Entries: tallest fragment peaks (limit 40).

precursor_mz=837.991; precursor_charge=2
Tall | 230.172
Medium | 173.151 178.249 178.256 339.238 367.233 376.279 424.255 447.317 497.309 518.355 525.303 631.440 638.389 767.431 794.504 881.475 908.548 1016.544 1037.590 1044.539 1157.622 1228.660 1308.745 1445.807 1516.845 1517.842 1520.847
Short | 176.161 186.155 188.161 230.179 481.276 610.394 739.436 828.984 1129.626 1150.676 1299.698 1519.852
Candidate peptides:
* [+229.1629]-HGTLENYLAAK[+229.1629]	high, 99%
Formula: C70[13C]8H125N17[15N]2O21 | Calculated mass: 1673.9507 Da | Cleavages seen: 10 of 10 | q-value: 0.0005
Labelled peaks:
  230.172 intact tag
  339.238 a1
  367.233 b1
  376.279 y1
  424.255 b2
  447.317 y2
  497.309 a3
  518.355 y3
  525.303 b3
  610.394 a4
  631.440 y4
  638.389 b4
  739.436 a5
  767.431 b5
  794.504 y5
  828.984 precursor-H2O 2+
  881.475 b6
  908.548 y6
  1016.544 a7
  1037.590 y7
  1044.539 b7
  1129.626 a8
  1150.676 y8
  1157.622 b8
  1228.660 b9
  1299.698 b10
  1308.745 y10

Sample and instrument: This one is from Desulfitobacterium hafniense DCB-2. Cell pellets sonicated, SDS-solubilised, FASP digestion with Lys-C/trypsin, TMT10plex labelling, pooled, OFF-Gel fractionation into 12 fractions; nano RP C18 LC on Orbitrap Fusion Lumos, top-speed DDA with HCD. Sample conditions: strain: DCB-2; material: cells; extract: OFF-Gel peptide fraction; fraction: 09. The sample was digested using trypsin. Instrument: Orbitrap Fusion Lumos; fragmentation: HCD.